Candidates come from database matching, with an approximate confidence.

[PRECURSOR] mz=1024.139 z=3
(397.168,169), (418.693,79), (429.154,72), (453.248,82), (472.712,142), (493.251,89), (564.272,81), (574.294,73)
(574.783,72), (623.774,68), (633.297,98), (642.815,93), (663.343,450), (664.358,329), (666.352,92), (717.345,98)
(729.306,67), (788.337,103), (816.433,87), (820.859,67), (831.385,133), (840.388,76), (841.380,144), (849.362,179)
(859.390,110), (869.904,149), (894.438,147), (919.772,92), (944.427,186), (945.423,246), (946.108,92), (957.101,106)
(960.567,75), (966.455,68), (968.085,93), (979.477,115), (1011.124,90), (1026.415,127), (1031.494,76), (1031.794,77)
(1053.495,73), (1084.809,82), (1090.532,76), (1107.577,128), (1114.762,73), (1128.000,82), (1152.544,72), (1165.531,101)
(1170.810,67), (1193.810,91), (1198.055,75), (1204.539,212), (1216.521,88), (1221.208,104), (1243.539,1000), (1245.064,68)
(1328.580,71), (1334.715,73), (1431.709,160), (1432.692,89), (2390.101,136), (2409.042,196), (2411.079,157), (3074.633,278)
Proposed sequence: GLP[Oxidation]GPPGAPGPQGFQGPP[Oxidation]GEP[Oxidation]GEP[Oxidation]GGSGPM[Oxidation]GPR
Match confidence: very weak, 10%
Also possible: GLPGPP[Oxidation]GAPGPQGFQGPP[Oxidation]GEP[Oxidation]GEP[Oxidation]GGSGPM[Oxidation]GPR, very weak, 10%; GLP[Oxidation]GPPGAPGPQGFQGPP[Oxidation]GEP[Oxidation]GEP[Oxidation]GGSGP[Oxidation]MGPR, very weak, 5%; GLP[Oxidation]GPPGAPGPQGFQGPP[Oxidation]GEP[Oxidation]GEP[Oxidation]GGSGPMGP[Oxidation]R, very weak, 5%
Peak annotations (best match):
(397.168,169) [unassigned], (418.693,79) [unassigned], (429.154,72) [unassigned], (453.248,82) [unassigned], (472.712,142) [y10++], (493.251,89) [unassigned], (564.272,81) [unassigned], (574.294,73) [b7-H2O]
(574.783,72) [unassigned], (623.774,68) [unassigned], (633.297,98) [unassigned], (642.815,93) [unassigned], (663.343,450) [b8], (664.358,329) [unassigned], (666.352,92) [unassigned], (717.345,98) [y7]
(729.306,67) [unassigned], (788.337,103) [unassigned], (816.433,87) [unassigned], (820.859,67) [unassigned], (831.385,133) [y9], (840.388,76) [unassigned], (841.380,144) [unassigned], (849.362,179) [unassigned]
(859.390,110) [unassigned], (869.904,149) [unassigned], (894.438,147) [unassigned], (919.772,92) [unassigned], (944.427,186) [y10], (945.423,246) [unassigned], (946.108,92) [unassigned], (957.101,106) [unassigned]
(960.567,75) [unassigned], (966.455,68) [unassigned], (968.085,93) [unassigned], (979.477,115) [unassigned], (1011.124,90) [unassigned], (1026.415,127) [unassigned], (1031.494,76) [unassigned], (1031.794,77) [unassigned]
(1053.495,73) [unassigned], (1084.809,82) [unassigned], (1090.532,76) [unassigned], (1107.577,128) [unassigned], (1114.762,73) [unassigned], (1128.000,82) [unassigned], (1152.544,72) [unassigned], (1165.531,101) [unassigned]
(1170.810,67) [unassigned], (1193.810,91) [unassigned], (1198.055,75) [unassigned], (1204.539,212) [y25++], (1216.521,88) [unassigned], (1221.208,104) [unassigned], (1243.539,1000) [y13], (1245.064,68) [unassigned]
(1328.580,71) [unassigned], (1334.715,73) [unassigned], (1431.709,160) [b16], (1432.692,89) [unassigned], (2390.101,136) [unassigned], (2409.042,196) [unassigned], (2411.079,157) [unassigned], (3074.633,278) [unassigned]

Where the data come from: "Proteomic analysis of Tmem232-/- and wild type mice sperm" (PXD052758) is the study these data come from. Source organism: Mus musculus. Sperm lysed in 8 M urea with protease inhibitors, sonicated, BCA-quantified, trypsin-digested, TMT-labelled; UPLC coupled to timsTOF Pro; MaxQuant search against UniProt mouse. Sample details: material: sperm from caudal epididymis; time: 8 weeks old; multiplexed genotypes: Tmem232 knockout and wild type. Proteolytic enzyme: trypsin. Run on timsTOF Pro. Charge deconvolution was applied to those fragments whose charge was readable.